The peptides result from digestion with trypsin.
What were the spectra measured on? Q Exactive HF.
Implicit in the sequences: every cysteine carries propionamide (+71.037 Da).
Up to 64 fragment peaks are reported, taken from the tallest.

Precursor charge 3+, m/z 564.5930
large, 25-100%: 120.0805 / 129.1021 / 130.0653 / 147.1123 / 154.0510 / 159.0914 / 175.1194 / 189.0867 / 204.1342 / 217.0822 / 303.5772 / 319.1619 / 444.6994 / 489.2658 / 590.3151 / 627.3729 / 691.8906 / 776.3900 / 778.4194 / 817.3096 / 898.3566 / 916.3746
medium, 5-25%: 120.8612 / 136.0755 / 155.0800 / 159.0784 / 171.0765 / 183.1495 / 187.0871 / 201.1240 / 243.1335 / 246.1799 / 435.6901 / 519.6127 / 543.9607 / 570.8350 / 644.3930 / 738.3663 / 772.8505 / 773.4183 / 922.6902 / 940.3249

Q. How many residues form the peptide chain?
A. Number of residues: 15.

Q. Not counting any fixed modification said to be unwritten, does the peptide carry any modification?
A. No reportable modification.

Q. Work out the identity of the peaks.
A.
147.1123	y1+
204.1342	y2+
319.1619	y3+
489.2658	y5+
590.3151	y6+
776.3900	y7+
217.0822	b2+
817.3096	b7+
916.3746	b8+
129.1021	y1-H2O+
898.3566	b8-H2O+
189.0867	a2+
120.0805	immonium F
159.0914	immonium W

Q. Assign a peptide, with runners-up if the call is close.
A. SEDFHNSVWTGLDGK (0.99)

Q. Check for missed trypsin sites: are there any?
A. There are none.

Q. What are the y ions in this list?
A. y1, y2, y3, y5, y6 and y7.